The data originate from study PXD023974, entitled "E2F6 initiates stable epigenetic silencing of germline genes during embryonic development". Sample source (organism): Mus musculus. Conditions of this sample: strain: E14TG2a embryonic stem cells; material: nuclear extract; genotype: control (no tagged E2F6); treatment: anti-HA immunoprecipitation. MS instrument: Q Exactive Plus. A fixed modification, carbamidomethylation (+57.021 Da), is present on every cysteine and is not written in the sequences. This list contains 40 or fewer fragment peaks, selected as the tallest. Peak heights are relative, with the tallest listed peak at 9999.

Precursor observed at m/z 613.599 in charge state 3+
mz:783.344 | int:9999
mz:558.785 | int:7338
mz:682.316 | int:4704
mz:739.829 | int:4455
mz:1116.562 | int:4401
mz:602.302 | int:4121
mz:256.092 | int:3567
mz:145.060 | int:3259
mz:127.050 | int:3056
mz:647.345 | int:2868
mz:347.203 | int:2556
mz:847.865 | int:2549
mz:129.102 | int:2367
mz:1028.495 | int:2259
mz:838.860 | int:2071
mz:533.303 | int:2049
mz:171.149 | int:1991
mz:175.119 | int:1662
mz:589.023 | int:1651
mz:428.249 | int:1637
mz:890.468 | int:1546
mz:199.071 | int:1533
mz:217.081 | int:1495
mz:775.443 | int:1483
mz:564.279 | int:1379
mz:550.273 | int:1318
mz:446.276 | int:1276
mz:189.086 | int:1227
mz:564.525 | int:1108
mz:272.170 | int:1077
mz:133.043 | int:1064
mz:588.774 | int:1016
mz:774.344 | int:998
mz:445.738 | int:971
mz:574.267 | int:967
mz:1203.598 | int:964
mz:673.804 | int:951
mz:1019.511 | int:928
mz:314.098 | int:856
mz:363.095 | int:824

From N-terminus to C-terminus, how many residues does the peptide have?
The peptide is 17 residues long.

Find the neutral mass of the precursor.
1837.775 Da, found by subtracting 1.00728 from the m/z and multiplying the difference by 3.

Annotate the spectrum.
175.119,y1
347.203,y3
533.303,y5
647.345,y6
775.443,y7
890.468,y8
445.738,y8++
1019.511,y9
1116.562,y10
558.785,y10++
1203.598,y11
602.302,y11++
682.316,y12++
739.829,y13++
783.344,y14++
847.865,y15++
145.060,b2
550.273,y10-NH3++
673.804,y12-NH3++
774.344,y14-H2O++
838.860,y15-H2O++
127.050,b2-H2O
256.092,b3-H2O
189.086,internal-SE-CO
199.071,internal-SE-H2O
217.081,internal-SE
363.095,internal-SDC
133.043,C(cam) immonium

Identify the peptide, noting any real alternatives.
GSESDCSPEDKNSVTAR
Conf.: high

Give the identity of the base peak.
m/z 783.344 is assigned as y14++, that is, the last 14 residues (SDCSPEDKNSVTAR), charge 2+.